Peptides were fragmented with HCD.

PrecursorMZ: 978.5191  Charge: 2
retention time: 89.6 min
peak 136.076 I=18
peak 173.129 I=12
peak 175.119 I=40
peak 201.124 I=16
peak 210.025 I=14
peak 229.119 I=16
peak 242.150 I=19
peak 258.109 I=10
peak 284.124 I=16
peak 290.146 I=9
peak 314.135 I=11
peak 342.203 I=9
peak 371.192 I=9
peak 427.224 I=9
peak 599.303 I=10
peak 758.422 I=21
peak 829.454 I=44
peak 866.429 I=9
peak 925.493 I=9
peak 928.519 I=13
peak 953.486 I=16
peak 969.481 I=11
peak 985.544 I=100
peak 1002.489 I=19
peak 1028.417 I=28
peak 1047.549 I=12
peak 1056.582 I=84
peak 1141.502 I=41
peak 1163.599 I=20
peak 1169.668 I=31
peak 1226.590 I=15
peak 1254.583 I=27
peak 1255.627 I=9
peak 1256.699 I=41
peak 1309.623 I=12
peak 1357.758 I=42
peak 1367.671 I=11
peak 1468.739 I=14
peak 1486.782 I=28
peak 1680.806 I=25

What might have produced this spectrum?
LDLQETSLAGVANQLLDR - confident

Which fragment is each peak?
175.119 -> y1 | 201.124 -> a2 | 229.119 -> b2 | 242.150 -> internal LQ | 258.109 -> internal QE | 290.146 -> y2 | 342.203 -> b3 | 371.192 -> internal LQE | 599.303 -> b5 | 758.422 -> y6 | 829.454 -> y7 | 928.519 -> y8 | 985.544 -> y9 | 1056.582 -> y10 | 1169.668 -> y11 | 1256.699 -> y12 | 1357.758 -> y13 | 1486.782 -> y14

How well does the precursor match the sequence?
Compared with the calculated m/z (978.5235), the error amounts to -4.5 ppm.

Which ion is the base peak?
m/z 985.544 is assigned as y9, that is, the last 9 residues (GVANQLLDR), charge 1+.